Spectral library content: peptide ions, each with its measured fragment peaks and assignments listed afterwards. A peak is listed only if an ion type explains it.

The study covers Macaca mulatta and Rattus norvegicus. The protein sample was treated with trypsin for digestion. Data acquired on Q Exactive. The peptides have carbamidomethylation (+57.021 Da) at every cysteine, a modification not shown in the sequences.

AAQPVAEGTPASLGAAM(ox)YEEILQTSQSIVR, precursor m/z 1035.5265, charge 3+
268.165 | 188 internal-PVA
271.139 | 228 b3
274.187 | 271 y2
293.113 | 55 internal-YE
325.187 | 78 internal-QPV
387.268 | 70 y3
397.205 | 84 internal-PVAE
422.155 | 61 internal-YEE
467.257 | 91 b5
474.302 | 405 y4
538.294 | 169 b6
555.277 | 81 internal-PVAEGT
602.357 | 264 y5
667.337 | 204 b7
689.394 | 549 y6
724.372 | 60 b8
790.441 | 686 y7
807.399 | 94 b9-H2O
825.405 | 312 b9
900.484 | 105 y8-H2O
918.498 | 979 y8
1031.580 | 1000 y9
1144.652 | 321 y10
1273.709 | 303 y11
1402.741 | 272 y12
1565.829 | 94 y13
1566.821 | 174 y13 iso1
Confidence in the match: near certain, 99%

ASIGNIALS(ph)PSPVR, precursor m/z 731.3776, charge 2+
159.076 | 105 b2
167.080 | 109 internal-PS-H2O
171.112 | 86 internal-IG
172.071 | 54 internal-GN
173.127 | 162 internal-SI-CO
175.118 | 321 y1
185.090 | 57 internal-PS
201.122 | 144 internal-SI
254.149 | 142 b3-H2O
285.154 | 213 internal-IGN
371.238 | 164 y3
426.196 | 328 b5-NH3
539.279 | 107 b6-NH3
555.321 | 769 y5
624.346 | 204 y6-H3PO4
682.381 | 129 precursor-H3PO4++
722.320 | 165 y6
737.428 | 516 y7-H3PO4
808.462 | 1000 y8-H3PO4
906.438 | 348 y8
921.555 | 171 y9-H3PO4
1019.527 | 58 y9
1092.609 | 280 y11-H3PO4
Confidence in the match: near certain, 98%